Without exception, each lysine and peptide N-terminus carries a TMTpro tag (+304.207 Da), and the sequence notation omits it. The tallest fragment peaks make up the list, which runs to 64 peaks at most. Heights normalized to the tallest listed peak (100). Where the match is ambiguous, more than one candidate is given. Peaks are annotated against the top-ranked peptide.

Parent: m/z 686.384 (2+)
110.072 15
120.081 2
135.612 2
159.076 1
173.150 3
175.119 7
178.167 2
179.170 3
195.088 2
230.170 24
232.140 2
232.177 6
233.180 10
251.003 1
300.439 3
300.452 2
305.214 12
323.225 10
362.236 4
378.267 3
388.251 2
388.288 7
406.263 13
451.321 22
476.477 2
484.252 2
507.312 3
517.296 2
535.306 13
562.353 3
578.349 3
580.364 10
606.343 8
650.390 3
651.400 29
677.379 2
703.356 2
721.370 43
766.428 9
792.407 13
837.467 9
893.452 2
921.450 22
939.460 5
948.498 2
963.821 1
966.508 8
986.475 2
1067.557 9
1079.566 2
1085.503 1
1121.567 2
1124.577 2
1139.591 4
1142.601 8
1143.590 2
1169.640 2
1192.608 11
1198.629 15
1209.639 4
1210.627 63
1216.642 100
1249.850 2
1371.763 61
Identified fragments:
* 305.214 = cleaved tag
* 378.267 = a1
* 406.263 = b1
* 451.321 = y1
* 507.312 = a2
* 517.296 = b2-H2O
* 535.306 = b2
* 562.353 = y2-H2O
* 578.349 = a3
* 580.364 = y2
* 606.343 = b3
* 651.400 = y3
* 677.379 = prec-H2O²⁺
* 703.356 = b4-H2O
* 721.370 = b4
* 766.428 = y4
* 792.407 = b5
* 837.467 = y5
* 893.452 = a6
* 921.450 = b6
* 948.498 = y6-H2O
* 966.508 = y6
* 1371.763 = prec
Peptide matches:
1. TEADAEK (prob. 99%)
Modified residues: only the fixed ones; Calculated mass: 1370.7539 Da; Explained intensity: 46%; Cleavages seen: 6 of 6; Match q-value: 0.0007; Protein match: Nucleolin (NCL, P19338); Observed mass: 1370.753 Da

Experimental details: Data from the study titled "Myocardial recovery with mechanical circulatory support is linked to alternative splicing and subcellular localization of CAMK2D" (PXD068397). Source organism: Homo sapiens. The digestion used trypsin. Acquisition was done on Q Exactive HF-X. Where isotope peaks gave a fragment's charge, it was converted to its singly charged m/z.